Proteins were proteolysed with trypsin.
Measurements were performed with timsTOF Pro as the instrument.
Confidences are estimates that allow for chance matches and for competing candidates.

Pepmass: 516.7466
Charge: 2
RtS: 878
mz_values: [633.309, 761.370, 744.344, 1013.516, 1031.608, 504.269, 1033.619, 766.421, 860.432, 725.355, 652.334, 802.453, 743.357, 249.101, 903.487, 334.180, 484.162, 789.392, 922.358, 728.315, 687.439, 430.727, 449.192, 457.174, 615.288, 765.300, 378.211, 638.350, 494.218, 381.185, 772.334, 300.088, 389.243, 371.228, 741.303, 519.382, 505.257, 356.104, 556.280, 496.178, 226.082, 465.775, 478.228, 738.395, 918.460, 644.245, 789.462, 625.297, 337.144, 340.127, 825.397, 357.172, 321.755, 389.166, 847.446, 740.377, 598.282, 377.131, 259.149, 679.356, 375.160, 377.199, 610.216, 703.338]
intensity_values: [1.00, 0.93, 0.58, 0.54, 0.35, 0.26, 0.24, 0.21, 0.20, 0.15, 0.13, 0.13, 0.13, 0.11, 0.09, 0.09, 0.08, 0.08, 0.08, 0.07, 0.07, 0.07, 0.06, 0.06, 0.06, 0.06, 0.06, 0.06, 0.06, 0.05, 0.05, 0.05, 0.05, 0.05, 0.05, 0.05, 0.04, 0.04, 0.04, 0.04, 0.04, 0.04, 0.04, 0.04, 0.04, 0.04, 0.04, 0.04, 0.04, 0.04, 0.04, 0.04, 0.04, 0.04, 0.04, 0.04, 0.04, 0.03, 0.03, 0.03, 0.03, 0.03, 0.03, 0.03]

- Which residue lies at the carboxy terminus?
  It is lysine (K).

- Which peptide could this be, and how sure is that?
    GDVQEDELK 0.99

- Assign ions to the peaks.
  m/z 371.228: y3-H2O+
m/z 381.185: y6++
m/z 389.243: y3+
m/z 430.727: y7++
m/z 504.269: y4+
m/z 615.288: y5-H2O+
m/z 633.309: y5+
m/z 644.245: b6+
m/z 743.357: y6-H2O+
m/z 744.344: y6-NH3+
m/z 761.370: y6+
m/z 860.432: y7+